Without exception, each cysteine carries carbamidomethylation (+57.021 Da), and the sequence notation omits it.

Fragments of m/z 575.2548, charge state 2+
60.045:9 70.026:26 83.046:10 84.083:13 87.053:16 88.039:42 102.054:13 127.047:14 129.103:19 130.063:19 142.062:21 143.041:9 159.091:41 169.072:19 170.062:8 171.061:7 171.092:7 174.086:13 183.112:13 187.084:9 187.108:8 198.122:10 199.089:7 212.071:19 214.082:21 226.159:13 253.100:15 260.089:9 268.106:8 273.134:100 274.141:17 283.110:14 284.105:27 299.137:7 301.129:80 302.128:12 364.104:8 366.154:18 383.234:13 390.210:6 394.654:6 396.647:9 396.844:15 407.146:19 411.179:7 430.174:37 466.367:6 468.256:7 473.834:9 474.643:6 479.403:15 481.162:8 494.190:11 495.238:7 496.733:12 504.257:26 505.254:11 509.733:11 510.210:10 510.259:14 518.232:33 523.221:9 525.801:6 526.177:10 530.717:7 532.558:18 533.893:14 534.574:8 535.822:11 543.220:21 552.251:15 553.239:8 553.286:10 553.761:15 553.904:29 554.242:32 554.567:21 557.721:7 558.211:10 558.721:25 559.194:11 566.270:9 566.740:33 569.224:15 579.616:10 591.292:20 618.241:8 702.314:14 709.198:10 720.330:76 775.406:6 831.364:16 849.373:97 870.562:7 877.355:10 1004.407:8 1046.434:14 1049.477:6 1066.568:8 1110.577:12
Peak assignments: 273.134 [a2] | 849.373 [y8] | 301.129 [b2] | 720.330 [y7] | 159.091 [imm. W] | 430.174 [b3] | 566.740 [p-NH3 2+] | 518.232 [y9 2+] | 284.105 [b2-NH3] | 504.257 [y5] | 591.292 [y6] | 129.103 [y1-H2O] | 831.364 [y8-H2O] | 702.314 [y7-H2O] | 102.054 [imm. E] | 60.045 [imm. S] | 390.210 [y3]
Interpretation: NWEESGGGWK, secure, 99%
Modified residues: none | Formula: C51H68N14O17 | Monoisotopic mass: 1148.4887 Da | Share of listed intensity explained: 38% | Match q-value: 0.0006 | Source protein: Respiratory nitrate reductase subunit beta (narH, I3R9M8) | Order not fixed by the main ion series: G8-K10

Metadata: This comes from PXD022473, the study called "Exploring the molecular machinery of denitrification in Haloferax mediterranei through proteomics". Species sampled: Haloferax mediterranei ATCC 33500. The sample: strain: R-4 (ATCC 33500); material: membrane fraction (detergent micelles); genotype: wild type; treatment: anaerobic with 50 mM nitrate (denitrifying); time: 6 days anaerobic incubation; medium: 20% salt water with 0.5% yeast extract; extract: Triton X-100 solubilised membrane proteins; method: reversed-phase peptide LC, positive ESI QTOF, Auto MS/MS. Digest: trypsin. Peptides were fragmented with CID.